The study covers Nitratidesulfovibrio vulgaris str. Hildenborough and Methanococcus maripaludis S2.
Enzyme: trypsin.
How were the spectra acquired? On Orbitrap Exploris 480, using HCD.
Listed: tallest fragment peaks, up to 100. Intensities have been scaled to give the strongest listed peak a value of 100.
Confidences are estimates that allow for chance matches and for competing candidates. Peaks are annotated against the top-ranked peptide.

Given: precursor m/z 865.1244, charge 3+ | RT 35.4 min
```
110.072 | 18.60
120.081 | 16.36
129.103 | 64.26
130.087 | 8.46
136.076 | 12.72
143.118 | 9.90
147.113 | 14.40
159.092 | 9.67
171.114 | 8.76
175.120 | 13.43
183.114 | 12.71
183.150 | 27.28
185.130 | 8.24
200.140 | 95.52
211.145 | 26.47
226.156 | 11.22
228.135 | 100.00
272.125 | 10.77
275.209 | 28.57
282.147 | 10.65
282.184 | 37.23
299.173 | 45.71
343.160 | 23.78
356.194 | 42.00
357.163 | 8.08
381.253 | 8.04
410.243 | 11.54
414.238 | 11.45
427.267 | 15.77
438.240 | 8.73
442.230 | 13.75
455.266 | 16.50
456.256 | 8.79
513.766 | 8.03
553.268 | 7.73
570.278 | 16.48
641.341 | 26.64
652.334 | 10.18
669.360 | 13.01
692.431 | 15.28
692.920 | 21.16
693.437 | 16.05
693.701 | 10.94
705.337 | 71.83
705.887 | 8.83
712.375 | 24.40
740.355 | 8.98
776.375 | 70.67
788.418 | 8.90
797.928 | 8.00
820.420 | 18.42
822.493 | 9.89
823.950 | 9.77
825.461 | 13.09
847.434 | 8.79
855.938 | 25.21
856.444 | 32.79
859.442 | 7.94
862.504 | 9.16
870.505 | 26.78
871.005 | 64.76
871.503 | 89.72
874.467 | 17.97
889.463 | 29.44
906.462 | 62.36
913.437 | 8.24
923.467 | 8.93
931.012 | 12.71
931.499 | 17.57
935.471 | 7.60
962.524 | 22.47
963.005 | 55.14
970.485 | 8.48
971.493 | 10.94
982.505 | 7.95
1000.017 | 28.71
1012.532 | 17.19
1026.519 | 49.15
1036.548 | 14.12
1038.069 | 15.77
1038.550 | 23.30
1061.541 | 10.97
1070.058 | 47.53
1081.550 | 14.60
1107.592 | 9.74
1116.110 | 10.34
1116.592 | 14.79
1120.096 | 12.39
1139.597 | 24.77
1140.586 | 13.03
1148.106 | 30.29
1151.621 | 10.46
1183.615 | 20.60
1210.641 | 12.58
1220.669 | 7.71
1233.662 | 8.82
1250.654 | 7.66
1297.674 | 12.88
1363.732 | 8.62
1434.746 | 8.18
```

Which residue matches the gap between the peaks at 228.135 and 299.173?
With a residue mass of 71.037, alanine (A) matches the gap of 71.038.

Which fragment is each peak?
228.135  b2
200.140  a2
705.337  y7
776.375  y8
906.462  y18++
963.005  y19++
1026.519  y10
1070.058  y21++
299.173  b3
356.194  b4
282.184  int(IAP)
856.444  y17++ M+1
1148.106  y23++
889.463  y9
641.341  y7-CH4SO
855.938  y17++
1139.597  y11
712.375  y8-CH4SO
343.160  int(NDL)
962.524  y10-CH4SO
1183.615  b12
110.072  imm(H)
820.420  y16++
874.467  y18-CH4SO++
1012.532  y20++
455.266  b5
427.267  a5
175.120  y1
825.461  y9-CH4SO
669.360  b7
1297.674  y13
1210.641  y12
1061.541  y21-NH3++
272.125  int(GVD)
282.147  b3-NH3
652.334  b7-NH3
788.418  y16-CH4SO++
705.887  y14++
438.240  b5-NH3
185.130  int(LA)
513.766  y10++
859.442  precursor-NH3+++
553.268  b6-NH3

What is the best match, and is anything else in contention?
1) NLAGVDVITANDLSAIHIAPGTM(+15.99)AGR, high, 99%

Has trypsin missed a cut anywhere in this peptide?
It has none.